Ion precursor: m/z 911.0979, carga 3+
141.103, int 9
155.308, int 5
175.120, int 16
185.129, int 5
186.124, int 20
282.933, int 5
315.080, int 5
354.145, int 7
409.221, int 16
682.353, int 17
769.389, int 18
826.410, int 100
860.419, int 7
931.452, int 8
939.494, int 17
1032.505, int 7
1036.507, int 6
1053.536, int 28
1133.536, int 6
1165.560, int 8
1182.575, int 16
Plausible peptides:
#1 (cam)-KVTSDQGSATTSSNQENIGSSSVSFR: 90%
Calculated monoisotopic mass: 2730.2693 Da
Precursor error: +1.0 ppm
Bond coverage: 13 of 25
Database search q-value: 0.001
Order not fixed by the main ion series: V2-S8, S12-Q15, S21-V23, S24-F25
Fragment annotation: 826.410 [y8], 1053.536 [y10], 186.124 [b1], 769.389 [y7], 682.353 [y6], 939.494 [y9], 1182.575 [y11], 175.120 [y1], 409.221 [y3], 931.452 [b9], 1165.560 [y11-NH3], 860.419 [b8], 1032.505 [b10], 1036.507 [y10-NH3], 1133.536 [b11]

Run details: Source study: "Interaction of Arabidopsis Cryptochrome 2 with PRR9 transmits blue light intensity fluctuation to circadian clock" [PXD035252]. Sample organism: Arabidopsis thaliana. The study asks how blue light intensity reaches the Arabidopsis circadian clock, showing that CRY2 binds the clock protein PRR9 and limits its phosphorylation. Immunoprecipitation-mass spectrometry of PRR9-GFP from blue-light-exposed transgenic seedlings, in biological replicates, was used to map in vivo PRR9 phosphorylation sites. Experimental condition: genotype: PRR9:PRR9-GFP transgenic; material: seedlings; treatment: blue light 40 µmol m-2 s-1; time: 5 h blue light from ZT0 (ZT5); medium: MS medium with 3% sucrose; extract: GFP-Trap immunoprecipitation of PRR9-GFP, on-bead trypsin digest. The proteins underwent trypsin digestion. Fragmentation: HCD; instrument: Orbitrap Fusion Lumos.